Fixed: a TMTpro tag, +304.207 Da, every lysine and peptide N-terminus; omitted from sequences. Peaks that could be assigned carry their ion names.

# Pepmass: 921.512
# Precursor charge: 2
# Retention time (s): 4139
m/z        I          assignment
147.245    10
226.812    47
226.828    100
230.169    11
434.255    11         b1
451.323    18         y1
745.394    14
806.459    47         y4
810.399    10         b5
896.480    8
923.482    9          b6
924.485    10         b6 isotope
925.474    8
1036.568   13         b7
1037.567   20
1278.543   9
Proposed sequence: ESGMTLLPEEK (prob. 99%)
PTMs: only the fixed ones
Elemental formula: C68[13C]14H138N14[15N]4O26S
Calculated monoisotopic mass: 1841.0101 Da
Matched intensity: 34%
Backbone bonds with an ion: 5 of 10
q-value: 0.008
Measured neutral mass: 1841.009 Da

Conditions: Cleavage enzyme: trypsin. Acquisition was done on Orbitrap Fusion Lumos.